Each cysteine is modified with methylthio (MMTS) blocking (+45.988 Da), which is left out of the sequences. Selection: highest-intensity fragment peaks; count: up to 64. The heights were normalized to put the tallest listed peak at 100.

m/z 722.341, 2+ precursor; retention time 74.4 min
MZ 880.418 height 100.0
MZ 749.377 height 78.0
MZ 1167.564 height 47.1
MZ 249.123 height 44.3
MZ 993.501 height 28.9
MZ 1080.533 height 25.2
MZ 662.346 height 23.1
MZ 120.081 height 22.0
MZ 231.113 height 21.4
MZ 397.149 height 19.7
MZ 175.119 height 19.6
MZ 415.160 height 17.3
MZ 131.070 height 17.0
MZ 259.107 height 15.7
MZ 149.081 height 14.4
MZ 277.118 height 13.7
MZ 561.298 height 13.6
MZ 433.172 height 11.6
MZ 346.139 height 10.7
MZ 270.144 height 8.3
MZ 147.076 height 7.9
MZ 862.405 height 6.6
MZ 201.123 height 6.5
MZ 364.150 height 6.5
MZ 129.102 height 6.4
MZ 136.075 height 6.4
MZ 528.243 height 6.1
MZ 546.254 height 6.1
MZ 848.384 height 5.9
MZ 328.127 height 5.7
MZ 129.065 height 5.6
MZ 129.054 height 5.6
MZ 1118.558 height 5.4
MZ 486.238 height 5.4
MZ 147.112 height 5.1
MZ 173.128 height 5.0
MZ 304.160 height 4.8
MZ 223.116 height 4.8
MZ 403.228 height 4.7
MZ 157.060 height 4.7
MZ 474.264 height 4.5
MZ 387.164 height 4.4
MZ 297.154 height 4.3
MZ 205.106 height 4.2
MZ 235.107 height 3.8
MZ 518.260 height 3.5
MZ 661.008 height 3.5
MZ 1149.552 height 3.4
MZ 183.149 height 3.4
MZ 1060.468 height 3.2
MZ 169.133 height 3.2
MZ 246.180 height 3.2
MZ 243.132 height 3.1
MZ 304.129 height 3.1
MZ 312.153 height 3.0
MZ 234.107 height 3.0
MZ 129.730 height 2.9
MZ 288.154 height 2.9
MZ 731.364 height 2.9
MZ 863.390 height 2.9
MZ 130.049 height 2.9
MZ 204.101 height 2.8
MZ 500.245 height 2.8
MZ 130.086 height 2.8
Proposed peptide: EFSSLMSTSAVER (prob. 99%)
PTMs: none; Explained intensity: 70%; Backbone bonds with an ion: 11 of 12; Observed mass: 1442.667 Da; Stretches of unproven order: E1-F2
Assignments:
MZ 880.418 height 100.0 ion y8
MZ 749.377 height 78.0 ion y7
MZ 1167.564 height 47.1 ion y11
MZ 249.123 height 44.3 ion a2
MZ 993.501 height 28.9 ion y9
MZ 1080.533 height 25.2 ion y10
MZ 662.346 height 23.1 ion y6
MZ 120.081 height 22.0 ion imm(F)
MZ 231.113 height 21.4 ion ?
MZ 397.149 height 19.7 ion ?
MZ 175.119 height 19.6 ion y1
MZ 415.160 height 17.3 ion ?
MZ 131.070 height 17.0 ion ?
MZ 259.107 height 15.7 ion b2-18
MZ 149.081 height 14.4 ion ?
MZ 277.118 height 13.7 ion b2
MZ 561.298 height 13.6 ion y5
MZ 433.172 height 11.6 ion b4-18
MZ 346.139 height 10.7 ion b3-18
MZ 270.144 height 8.3 ion int. SSL-18
MZ 147.076 height 7.9 ion ?
MZ 862.405 height 6.6 ion y8-18
MZ 201.123 height 6.5 ion int. SL
MZ 364.150 height 6.5 ion b3
MZ 129.102 height 6.4 ion ?
MZ 136.075 height 6.4 ion ?
MZ 528.243 height 6.1 ion ?
MZ 546.254 height 6.1 ion b5-18
MZ 848.384 height 5.9 ion ?
MZ 328.127 height 5.7 ion ?
MZ 129.065 height 5.6 ion ?
MZ 129.054 height 5.6 ion ?
MZ 1118.558 height 5.4 ion ?
MZ 486.238 height 5.4 ion ?
MZ 147.112 height 5.1 ion ?
MZ 173.128 height 5.0 ion int. SL-28
MZ 304.160 height 4.8 ion y2
MZ 223.116 height 4.8 ion ?
MZ 403.228 height 4.7 ion y3
MZ 157.060 height 4.7 ion ?
MZ 474.264 height 4.5 ion y4
MZ 387.164 height 4.4 ion ?
MZ 297.154 height 4.3 ion ?
MZ 205.106 height 4.2 ion ?
MZ 235.107 height 3.8 ion int. FS
MZ 518.260 height 3.5 ion ?
MZ 661.008 height 3.5 ion ?
MZ 1149.552 height 3.4 ion y11-18
MZ 183.149 height 3.4 ion ?
MZ 1060.468 height 3.2 ion ?
MZ 169.133 height 3.2 ion ?
MZ 246.180 height 3.2 ion ?
MZ 243.132 height 3.1 ion ?
MZ 304.129 height 3.1 ion ?
MZ 312.153 height 3.0 ion ?
MZ 234.107 height 3.0 ion ?
MZ 129.730 height 2.9 ion ?
MZ 288.154 height 2.9 ion int. SSL
MZ 731.364 height 2.9 ion y7-18
MZ 863.390 height 2.9 ion y8-17
MZ 130.049 height 2.9 ion ?
MZ 204.101 height 2.8 ion ?
MZ 500.245 height 2.8 ion ?
MZ 130.086 height 2.8 ion ?

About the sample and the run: Organism: Marchantia polymorpha. Peptides were produced with trypsin as the protease. Data were collected with HCD fragmentation on Orbitrap Exploris 480.